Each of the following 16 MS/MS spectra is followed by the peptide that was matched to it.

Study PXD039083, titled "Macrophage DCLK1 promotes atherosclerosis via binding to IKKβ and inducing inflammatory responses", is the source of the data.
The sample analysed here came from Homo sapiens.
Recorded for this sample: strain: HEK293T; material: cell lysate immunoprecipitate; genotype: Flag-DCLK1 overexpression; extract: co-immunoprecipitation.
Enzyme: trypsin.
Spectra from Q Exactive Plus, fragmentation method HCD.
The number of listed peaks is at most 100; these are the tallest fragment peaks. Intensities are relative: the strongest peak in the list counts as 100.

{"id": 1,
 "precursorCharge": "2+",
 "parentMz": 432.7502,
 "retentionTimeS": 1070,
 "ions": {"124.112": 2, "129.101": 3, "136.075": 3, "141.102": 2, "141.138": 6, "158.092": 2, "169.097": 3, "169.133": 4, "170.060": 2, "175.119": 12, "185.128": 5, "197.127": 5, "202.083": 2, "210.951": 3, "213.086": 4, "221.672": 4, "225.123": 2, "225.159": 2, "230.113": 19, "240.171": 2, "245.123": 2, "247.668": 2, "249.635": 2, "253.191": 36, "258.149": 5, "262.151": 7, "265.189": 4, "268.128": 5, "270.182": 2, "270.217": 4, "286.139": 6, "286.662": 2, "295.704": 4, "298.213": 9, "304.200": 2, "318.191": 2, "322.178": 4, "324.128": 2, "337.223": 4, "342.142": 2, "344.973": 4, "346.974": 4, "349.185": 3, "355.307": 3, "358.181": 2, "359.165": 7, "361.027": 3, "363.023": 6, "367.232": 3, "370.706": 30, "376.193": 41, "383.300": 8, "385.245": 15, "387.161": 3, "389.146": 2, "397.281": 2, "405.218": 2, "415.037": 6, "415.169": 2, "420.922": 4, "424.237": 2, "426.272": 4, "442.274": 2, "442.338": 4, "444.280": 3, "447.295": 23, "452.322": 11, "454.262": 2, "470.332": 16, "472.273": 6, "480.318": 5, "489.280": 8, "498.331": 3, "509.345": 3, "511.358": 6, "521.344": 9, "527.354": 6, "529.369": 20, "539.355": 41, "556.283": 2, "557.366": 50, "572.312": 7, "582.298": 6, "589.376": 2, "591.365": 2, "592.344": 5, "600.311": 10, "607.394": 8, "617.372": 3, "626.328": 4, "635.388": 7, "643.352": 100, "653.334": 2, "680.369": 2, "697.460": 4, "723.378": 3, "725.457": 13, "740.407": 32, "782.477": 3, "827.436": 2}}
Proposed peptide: ALISAFSR
ID confidence: high
PTMs: none; Monoisotopic mass: 863.4865 Da; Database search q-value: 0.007
Peak labels:
y1-17	158.09
y1	175.12
b2	185.13
y2-17	245.12
y2	262.15
a3	270.22
b3	298.21
b4-18	367.23
b4	385.25
precursor-17^2+	424.24
y6	680.37

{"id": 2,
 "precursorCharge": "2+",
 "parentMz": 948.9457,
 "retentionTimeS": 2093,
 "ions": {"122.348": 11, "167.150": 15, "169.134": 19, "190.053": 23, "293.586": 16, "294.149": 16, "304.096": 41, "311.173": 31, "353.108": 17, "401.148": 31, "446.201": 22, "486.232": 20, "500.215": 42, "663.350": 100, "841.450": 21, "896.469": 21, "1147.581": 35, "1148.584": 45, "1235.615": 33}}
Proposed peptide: (+42.01)-M(+15.99)NPVYSPGSSGVPYANAK
ID confidence: high
PTMs: acetylation on the N-terminus and oxidation on M1; Monoisotopic mass: 1895.8724 Da; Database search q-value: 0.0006; Organism: Homo sapiens
Peak labels:
b1	190.05
b2	304.10
NPV internal	311.17
b3	401.15
PYAN internal	446.20
b4	500.22
y6	663.35
y12	1147.58
y12 iso1	1148.58

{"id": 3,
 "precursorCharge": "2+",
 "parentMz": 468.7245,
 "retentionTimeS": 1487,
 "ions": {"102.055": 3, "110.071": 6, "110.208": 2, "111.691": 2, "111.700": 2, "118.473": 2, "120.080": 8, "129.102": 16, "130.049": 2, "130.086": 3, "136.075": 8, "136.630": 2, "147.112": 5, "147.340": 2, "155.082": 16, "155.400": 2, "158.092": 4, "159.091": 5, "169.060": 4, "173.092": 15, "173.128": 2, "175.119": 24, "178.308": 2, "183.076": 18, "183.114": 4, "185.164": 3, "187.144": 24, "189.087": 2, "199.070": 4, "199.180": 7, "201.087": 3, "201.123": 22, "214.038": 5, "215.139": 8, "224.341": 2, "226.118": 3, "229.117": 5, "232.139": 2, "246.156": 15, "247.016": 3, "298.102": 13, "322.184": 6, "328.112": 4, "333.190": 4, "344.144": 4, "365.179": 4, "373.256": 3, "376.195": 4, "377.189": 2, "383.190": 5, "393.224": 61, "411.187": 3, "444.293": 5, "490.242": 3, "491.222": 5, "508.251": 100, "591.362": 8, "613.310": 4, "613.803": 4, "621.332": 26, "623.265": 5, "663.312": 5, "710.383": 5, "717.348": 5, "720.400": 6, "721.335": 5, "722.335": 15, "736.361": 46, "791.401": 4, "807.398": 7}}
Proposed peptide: EADLDFAR
ID confidence: very high
PTMs: none; Monoisotopic mass: 935.4349 Da; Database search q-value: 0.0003; Organism: Homo sapiens
Peak labels:
a1	102.06
immonium F	120.08
y1-17	158.09
a2	173.09
y1	175.12
b2-18	183.08
b2	201.09
DL-28 internal	201.12
DL internal	229.12
y2	246.16
b3-18	298.10
DLD internal	344.14
y3-17	376.20
y3	393.22
b4-18	411.19
y4-18	490.24
y4-17	491.22
y4	508.25
y5	621.33
y6	736.36
y7	807.40

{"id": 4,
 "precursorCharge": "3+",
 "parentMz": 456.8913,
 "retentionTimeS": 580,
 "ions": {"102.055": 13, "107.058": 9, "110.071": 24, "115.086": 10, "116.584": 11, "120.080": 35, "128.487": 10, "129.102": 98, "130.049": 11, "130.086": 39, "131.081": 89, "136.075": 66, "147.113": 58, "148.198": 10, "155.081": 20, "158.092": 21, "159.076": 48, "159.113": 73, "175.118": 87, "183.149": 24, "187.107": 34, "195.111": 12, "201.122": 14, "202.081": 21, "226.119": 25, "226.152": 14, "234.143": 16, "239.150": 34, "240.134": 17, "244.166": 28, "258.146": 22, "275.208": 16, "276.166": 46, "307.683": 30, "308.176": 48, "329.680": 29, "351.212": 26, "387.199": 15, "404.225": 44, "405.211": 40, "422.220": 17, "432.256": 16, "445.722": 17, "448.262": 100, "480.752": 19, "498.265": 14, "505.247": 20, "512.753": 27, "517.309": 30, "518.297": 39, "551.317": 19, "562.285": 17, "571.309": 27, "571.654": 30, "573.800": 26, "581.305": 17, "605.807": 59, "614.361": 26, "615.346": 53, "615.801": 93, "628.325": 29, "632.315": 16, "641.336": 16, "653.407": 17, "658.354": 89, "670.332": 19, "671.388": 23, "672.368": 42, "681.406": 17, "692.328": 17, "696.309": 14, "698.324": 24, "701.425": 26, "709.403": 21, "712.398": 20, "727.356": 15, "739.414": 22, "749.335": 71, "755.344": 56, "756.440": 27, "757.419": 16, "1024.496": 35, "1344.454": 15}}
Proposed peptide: SASVDAEKSM(+15.99)LSK
ID confidence: high
PTMs: oxidation on M10; Monoisotopic mass: 1367.6602 Da; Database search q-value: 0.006
Peak labels:
immonium E	102.06
y1-18	129.10
y1-17	130.09
a2	131.08
y1	147.11
b2	159.08
y2	234.14
y9-64^2+	480.75
y9^2+	512.75
y10^2+	562.29
y11-64^2+	573.80
y5	581.31
y11^2+	605.81
y12-18^2+	632.32
y9	1024.50

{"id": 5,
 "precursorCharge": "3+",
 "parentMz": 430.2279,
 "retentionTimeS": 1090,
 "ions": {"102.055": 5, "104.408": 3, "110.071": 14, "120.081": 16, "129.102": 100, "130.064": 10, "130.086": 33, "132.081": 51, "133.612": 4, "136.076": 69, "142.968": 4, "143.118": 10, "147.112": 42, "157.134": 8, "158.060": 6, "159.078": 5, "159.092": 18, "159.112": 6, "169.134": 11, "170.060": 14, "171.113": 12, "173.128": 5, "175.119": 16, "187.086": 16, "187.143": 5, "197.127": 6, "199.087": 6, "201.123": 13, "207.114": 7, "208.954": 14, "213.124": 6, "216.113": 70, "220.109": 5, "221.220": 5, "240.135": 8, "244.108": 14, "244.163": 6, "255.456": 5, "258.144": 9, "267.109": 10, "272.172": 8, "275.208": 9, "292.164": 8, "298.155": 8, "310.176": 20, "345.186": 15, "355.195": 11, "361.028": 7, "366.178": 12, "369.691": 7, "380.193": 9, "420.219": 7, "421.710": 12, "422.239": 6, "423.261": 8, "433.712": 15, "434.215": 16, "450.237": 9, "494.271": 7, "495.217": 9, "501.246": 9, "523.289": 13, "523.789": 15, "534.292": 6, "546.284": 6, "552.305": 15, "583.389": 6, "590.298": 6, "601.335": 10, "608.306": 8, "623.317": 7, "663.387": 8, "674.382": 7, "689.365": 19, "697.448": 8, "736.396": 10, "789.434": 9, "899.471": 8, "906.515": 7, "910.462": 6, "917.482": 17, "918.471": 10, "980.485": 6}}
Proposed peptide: GWKEVHELYK
ID confidence: very high
PTMs: none; Monoisotopic mass: 1287.6612 Da; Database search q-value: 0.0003; Organism: Homo sapiens
Peak labels:
immonium E	102.06
immonium H	110.07
y1-18	129.10
y1-17	130.09
immonium Y	136.08
y1	147.11
immonium W	159.09
a2	216.11
b2	244.11
y2-18	292.16
y2	310.18
y5^2+	345.19
EVH internal	366.18
HEL internal	380.19
y3	423.26
b7^2+	433.71
b7^2+ iso1	434.22
y7-18^2+	450.24
KEVH internal	494.27
EVHE internal	495.22
b4	501.25
y8^2+	523.29
y8^2+ iso1	523.79
y4-18	534.29
y4	552.31
y5	689.37
y7-18	899.47
y7	917.48

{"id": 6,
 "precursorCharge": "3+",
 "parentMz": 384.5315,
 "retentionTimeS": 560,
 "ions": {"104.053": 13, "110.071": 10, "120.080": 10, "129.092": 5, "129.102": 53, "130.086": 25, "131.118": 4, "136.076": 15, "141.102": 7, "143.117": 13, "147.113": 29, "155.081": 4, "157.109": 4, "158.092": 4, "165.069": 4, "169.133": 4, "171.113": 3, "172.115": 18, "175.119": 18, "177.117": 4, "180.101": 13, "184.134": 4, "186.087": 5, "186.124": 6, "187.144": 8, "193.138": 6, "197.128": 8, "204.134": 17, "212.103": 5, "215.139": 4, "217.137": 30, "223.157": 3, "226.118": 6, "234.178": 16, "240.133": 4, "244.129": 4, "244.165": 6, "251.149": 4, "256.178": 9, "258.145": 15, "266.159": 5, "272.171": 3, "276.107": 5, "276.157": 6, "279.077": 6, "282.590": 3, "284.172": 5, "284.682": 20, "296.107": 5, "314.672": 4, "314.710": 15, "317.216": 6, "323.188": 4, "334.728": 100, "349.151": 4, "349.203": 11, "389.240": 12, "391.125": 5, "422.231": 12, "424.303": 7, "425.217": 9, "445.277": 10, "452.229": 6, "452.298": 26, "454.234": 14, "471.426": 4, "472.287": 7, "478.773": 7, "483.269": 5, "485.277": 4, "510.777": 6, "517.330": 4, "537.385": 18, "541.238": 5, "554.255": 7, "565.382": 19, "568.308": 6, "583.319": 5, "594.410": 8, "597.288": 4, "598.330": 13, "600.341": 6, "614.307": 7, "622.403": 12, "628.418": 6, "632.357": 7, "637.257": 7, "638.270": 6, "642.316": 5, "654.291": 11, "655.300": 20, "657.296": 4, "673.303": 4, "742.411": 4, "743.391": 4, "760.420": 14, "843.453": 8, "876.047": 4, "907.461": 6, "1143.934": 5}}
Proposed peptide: MIM(+15.99)QDKLEK
ID confidence: very high
PTMs: oxidation on M3; Monoisotopic mass: 1150.5726 Da; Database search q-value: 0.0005
Peak labels:
immonium M	104.05
y1-18	129.10
y1-17	130.09
y1	147.11
a2	217.14
y2-18	258.15
y2	276.16
y3	389.24
y7-64^2+	422.23
y7^2+	454.23
y8-64^2+	478.77
y8^2+	510.78
y4	517.33
y5	632.36
y6-18	742.41
y6-17	743.39
y6	760.42
y7-64	843.45
y7	907.46

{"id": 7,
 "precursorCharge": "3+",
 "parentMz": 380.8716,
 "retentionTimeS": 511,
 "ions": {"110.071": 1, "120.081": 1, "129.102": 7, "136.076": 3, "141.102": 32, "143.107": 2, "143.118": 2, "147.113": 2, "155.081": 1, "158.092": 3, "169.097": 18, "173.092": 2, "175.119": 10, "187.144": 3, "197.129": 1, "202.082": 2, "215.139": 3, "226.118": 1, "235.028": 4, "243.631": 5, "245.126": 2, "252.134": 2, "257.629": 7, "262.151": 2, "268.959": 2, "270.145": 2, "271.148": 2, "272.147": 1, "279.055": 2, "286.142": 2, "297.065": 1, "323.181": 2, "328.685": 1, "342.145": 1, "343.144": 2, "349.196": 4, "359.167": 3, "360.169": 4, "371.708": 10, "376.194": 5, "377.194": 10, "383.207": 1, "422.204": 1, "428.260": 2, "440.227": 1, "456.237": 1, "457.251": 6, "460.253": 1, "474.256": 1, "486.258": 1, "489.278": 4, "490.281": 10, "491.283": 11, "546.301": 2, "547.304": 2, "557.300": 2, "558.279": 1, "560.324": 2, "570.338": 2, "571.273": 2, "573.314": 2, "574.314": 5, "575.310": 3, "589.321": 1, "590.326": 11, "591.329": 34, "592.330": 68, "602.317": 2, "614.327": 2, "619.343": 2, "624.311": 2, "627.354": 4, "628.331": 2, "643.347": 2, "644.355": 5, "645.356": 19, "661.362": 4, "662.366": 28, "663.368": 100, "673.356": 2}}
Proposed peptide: RGYHGLGPQR
ID confidence: high
PTMs: none; Monoisotopic mass: 1139.5948 Da; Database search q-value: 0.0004; Organism: Homo sapiens
Peak labels:
immonium H	110.07
immonium Y	136.08
y1-17	158.09
y1	175.12
b4^2+	257.63
b5^2+	286.14
a3	349.20
b3-17	360.17
b3	377.19
y3-17	383.21
y4-17	440.23
y4	457.25
y5	570.34
b5	571.27
y6	627.35

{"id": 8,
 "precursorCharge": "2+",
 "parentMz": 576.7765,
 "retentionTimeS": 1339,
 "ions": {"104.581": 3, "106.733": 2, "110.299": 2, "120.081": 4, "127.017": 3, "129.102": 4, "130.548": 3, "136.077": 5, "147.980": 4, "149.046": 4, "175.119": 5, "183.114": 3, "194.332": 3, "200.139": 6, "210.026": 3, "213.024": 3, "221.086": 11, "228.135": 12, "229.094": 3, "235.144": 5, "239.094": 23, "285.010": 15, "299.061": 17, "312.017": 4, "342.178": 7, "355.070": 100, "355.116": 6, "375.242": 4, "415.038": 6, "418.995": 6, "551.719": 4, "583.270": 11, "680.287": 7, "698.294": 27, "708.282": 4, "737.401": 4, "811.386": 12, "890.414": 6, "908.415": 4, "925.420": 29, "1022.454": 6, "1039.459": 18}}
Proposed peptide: INNIDNMYR
ID confidence: very high
PTMs: none; Monoisotopic mass: 1151.5393 Da; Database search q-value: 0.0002; Organism: Homo sapiens
Peak labels:
immonium Y	136.08
y1	175.12
a2	200.14
b2	228.14
b3	342.18
y4	583.27
y5-18	680.29
y5	698.29
y6	811.39
y7	925.42
y8	1039.46

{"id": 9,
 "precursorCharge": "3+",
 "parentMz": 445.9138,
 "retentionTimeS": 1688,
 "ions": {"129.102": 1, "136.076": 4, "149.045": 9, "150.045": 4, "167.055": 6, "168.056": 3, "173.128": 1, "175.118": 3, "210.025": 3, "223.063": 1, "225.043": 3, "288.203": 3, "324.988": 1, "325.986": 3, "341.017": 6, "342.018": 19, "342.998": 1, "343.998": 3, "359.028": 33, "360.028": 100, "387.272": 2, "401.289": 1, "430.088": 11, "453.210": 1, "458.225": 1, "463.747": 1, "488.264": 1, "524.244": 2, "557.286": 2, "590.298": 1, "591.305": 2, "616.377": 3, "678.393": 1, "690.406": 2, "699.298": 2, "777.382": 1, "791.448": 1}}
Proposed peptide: KDVDVYSQILR
ID confidence: high
PTMs: none; Monoisotopic mass: 1334.7194 Da; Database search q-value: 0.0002; Organism: Homo sapiens
Peak labels:
immonium Y	136.08
y1	175.12
y2	288.20
y3	401.29
b4	458.23
y8-18^2+	488.26
b5	557.29
y5	616.38

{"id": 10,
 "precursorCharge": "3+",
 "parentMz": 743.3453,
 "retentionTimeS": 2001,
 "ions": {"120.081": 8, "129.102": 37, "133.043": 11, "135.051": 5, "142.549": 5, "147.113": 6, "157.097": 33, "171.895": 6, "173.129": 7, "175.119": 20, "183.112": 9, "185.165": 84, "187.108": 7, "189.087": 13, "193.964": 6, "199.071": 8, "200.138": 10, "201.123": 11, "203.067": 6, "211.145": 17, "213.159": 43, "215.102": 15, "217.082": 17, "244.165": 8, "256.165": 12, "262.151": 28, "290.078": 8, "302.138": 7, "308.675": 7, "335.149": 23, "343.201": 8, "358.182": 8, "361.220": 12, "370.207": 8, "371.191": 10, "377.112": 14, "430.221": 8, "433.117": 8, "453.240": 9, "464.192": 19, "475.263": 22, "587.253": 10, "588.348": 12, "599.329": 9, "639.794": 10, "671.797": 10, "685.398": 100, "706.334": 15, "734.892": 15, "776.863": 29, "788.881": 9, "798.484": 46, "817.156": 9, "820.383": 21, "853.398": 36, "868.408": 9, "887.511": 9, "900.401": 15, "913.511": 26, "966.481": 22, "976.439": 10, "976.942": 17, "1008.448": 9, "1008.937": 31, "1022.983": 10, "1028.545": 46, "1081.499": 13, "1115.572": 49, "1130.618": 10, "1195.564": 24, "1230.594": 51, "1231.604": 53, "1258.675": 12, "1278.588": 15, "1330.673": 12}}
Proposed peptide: VLSEC(+57.02)SPLM(+15.99)NDIFNKEC(+57.02)R
ID confidence: very high
PTMs: carbamidomethylation on C5, oxidation on M9 and carbamidomethylation on C17; Monoisotopic mass: 2227.0072 Da; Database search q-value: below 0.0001; Organism: Homo sapiens
Peak labels:
immonium F	120.08
immonium C(cam)	133.04
y1	175.12
a2	185.17
b2	213.16
y2	335.15
PLM(+15.99) internal	358.18
SEC(+57.02) internal	377.11
y3	464.19
PLM(+15.99)ND internal	587.25
y10-64^2+	639.79
y10^2+	671.80
y5	706.33
y12^2+	776.86
y13^2+	820.38
y6	853.40
y14^2+	900.40
y7	966.48
y16-64^2+	976.44
y16-64^2+ iso1	976.94
y16^2+	1008.45
y8	1081.50
y9	1195.56
y10-64	1278.59

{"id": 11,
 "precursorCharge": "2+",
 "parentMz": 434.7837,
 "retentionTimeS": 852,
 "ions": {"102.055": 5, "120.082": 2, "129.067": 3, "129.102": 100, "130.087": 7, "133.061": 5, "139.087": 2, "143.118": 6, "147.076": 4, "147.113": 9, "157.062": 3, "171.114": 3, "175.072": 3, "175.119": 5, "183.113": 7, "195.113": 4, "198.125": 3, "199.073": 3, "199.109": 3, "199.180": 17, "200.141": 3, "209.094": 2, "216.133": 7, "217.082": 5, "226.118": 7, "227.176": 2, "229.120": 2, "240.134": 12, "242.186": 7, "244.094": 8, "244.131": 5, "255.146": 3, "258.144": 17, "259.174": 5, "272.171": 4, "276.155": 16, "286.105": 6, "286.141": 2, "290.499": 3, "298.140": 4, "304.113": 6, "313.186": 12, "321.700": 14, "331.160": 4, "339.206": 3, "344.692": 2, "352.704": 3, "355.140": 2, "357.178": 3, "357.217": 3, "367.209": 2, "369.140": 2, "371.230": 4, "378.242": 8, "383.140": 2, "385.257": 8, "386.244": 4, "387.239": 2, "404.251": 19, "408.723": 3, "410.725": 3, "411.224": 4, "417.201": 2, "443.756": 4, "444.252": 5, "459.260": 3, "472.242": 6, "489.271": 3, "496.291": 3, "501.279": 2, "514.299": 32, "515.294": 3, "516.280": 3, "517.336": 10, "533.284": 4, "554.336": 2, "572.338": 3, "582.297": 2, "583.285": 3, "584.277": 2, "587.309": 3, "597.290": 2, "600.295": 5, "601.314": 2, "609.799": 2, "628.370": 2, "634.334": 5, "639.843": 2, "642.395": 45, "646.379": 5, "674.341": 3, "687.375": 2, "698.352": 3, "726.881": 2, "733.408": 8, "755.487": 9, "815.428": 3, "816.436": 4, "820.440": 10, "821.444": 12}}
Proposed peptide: LLKELPR
ID confidence: very high
PTMs: none; Monoisotopic mass: 867.5542 Da; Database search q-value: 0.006; Organism: Homo sapiens
Peak labels:
immonium E	102.06
y1	175.12
a2	199.18
b2	227.18
y2-17	255.15
y2	272.17
y5-17^2+	313.19
y5^2+	321.70
LKE internal	371.23
y6^2+	378.24
y3	385.26
y4-18	496.29
y4	514.30
y5	642.40
y6	755.49

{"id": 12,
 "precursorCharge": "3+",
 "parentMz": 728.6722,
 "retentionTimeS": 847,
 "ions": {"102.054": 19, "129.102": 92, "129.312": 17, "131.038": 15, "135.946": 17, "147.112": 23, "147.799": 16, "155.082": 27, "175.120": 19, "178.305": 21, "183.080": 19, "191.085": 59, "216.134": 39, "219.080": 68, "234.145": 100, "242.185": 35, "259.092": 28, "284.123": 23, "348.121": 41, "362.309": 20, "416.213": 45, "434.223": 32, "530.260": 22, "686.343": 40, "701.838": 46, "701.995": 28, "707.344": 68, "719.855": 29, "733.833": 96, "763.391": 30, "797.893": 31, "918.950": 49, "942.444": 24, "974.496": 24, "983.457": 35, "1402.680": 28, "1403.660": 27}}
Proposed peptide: M(+15.99)AEELKPM(+15.99)DTDKESIAESK
ID confidence: high
PTMs: oxidation on M1 and oxidation on M8; Monoisotopic mass: 2182.9974 Da; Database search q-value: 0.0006; Organism: Homo sapiens
Peak labels:
immonium E	102.05
y1-18	129.10
y1	147.11
b2-64	155.08
a2	191.09
y2-18	216.13
b2	219.08
y2	234.15
LK internal	242.19
EE internal	259.09
b3-64	284.12
b3	348.12
y4-18	416.21
y4	434.22
y13-64^2+	701.84
precursor-64^3+	707.34
y13^2+	733.83
y7	763.39
y14^2+	797.89
y16^2+	918.95
y17^2+	983.46

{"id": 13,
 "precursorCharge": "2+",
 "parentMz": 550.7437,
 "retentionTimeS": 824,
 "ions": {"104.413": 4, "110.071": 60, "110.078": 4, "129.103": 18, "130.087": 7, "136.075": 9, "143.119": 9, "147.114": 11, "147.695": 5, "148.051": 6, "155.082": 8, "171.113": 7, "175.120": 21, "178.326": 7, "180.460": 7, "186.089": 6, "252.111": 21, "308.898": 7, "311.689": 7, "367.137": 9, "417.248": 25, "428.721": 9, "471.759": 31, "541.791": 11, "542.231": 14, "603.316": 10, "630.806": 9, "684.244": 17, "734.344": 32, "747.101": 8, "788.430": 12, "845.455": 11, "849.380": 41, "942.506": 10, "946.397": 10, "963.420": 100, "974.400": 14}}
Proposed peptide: HNDMADLER
ID confidence: very high
PTMs: none; Monoisotopic mass: 1099.4717 Da; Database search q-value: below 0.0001; Organism: Homo sapiens
Peak labels:
immonium H	110.07
y1	175.12
b2	252.11
b3	367.14
y3	417.25
precursor-17^2+	542.23
y5	603.32
b6	684.24
y6	734.34
y7	849.38
y8-17	946.40
y8	963.42

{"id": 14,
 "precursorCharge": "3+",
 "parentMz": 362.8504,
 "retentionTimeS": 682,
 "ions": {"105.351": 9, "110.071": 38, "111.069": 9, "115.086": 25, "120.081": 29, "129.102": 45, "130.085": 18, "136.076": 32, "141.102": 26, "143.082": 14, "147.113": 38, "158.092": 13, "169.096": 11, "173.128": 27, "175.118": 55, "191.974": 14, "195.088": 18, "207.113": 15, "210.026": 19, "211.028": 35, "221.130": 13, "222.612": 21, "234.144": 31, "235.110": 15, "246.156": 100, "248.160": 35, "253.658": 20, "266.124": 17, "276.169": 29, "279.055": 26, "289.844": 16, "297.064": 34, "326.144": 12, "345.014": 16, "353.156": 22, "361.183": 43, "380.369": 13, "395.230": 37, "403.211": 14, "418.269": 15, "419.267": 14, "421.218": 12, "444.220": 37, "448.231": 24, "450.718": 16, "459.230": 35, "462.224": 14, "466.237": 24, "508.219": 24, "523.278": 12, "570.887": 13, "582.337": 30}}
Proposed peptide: AGHSLLM(+15.99)DAR
ID confidence: very high
PTMs: oxidation on M7; Monoisotopic mass: 1085.5288 Da; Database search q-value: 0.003; Organism: Homo sapiens
Peak labels:
immonium H	110.07
y1-17	158.09
y1	175.12
y2	246.16
b3	266.12
b4	353.16
y3	361.18
y4-64	444.22
b5-18	448.23
b5	466.24
y4	508.22

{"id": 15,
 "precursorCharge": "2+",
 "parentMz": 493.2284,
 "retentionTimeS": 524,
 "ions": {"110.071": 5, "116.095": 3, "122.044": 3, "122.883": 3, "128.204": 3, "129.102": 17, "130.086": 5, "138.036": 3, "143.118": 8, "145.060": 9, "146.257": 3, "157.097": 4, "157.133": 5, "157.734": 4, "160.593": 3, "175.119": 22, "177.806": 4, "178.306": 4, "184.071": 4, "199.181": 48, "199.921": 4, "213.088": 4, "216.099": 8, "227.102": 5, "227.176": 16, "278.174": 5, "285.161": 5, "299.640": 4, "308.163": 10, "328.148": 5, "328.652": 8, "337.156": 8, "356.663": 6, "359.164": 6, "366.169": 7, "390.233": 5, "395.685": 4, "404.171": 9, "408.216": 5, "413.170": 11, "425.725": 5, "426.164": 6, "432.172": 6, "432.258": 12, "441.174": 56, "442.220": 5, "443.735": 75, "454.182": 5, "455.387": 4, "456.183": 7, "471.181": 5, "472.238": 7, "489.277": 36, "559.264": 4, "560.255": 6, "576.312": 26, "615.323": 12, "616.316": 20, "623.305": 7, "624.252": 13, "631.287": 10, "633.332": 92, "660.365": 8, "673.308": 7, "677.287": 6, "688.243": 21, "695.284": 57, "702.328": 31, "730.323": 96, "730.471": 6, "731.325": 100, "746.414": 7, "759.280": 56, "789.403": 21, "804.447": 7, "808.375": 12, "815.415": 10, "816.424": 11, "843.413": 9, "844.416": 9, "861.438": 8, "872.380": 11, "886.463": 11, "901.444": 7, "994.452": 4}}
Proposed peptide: LLASM(+15.99)M(+15.99)C(+57.02)K
ID confidence: high
PTMs: oxidation on M5, oxidation on M6 and carbamidomethylation on C7; Monoisotopic mass: 984.4442 Da; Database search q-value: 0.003; Organism: Homo sapiens
Peak labels:
y1-18	129.10
y1-17	130.09
a2	199.18
b2	227.18
y3	454.18
b6-64	615.32
y5-64	624.25
y5	688.24
y6-64	695.28
y6	759.28
y7-64	808.38
y7	872.38

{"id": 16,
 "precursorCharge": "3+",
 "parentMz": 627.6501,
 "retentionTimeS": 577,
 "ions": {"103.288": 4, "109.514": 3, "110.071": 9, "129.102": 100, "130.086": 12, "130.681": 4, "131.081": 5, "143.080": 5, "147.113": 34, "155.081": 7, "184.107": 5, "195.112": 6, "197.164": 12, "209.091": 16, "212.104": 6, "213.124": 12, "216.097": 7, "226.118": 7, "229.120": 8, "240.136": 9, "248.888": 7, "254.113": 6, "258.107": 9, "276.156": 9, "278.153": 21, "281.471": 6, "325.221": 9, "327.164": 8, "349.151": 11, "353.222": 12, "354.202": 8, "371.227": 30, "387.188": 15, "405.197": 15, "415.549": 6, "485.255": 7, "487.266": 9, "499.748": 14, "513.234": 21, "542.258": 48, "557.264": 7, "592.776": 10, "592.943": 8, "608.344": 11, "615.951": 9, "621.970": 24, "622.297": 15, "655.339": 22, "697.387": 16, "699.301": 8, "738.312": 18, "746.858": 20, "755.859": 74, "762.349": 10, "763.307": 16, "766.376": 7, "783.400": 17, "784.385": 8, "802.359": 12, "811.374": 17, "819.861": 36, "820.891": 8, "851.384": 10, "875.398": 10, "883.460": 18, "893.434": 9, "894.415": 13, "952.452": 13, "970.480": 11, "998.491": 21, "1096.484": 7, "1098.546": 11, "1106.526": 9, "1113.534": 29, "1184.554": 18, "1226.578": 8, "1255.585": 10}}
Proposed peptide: KIEPGTAADSQQIHEEK
ID confidence: very high
PTMs: none; Monoisotopic mass: 1879.9276 Da; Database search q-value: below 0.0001; Organism: Homo sapiens
Peak labels:
immonium H	110.07
y1-18	129.10
y1-17	130.09
AA internal	143.08
y1	147.11
PG internal	155.08
SQ internal	216.10
AAD internal	258.11
y2	276.16
PGTA internal	327.16
b3-18	353.22
b3-17	354.20
b3	371.23
y3-18	387.19
y3	405.20
y8^2+	499.75
y4	542.26
y9^2+	557.26
y10^2+	592.78
b6-18	608.34
precursor-17^3+	621.97
y5	655.34
b7	697.39
y14-18^2+	746.86
y14^2+	755.86
y6-17	766.38
y6	783.40
y15-18^2+	811.37
b9	883.46
y7-18	893.43
y7-17	894.42
b10	970.48
y8	998.49
y9-17	1096.48
b11	1098.55
y9	1113.53
y10	1184.55
b12	1226.58
y11	1255.59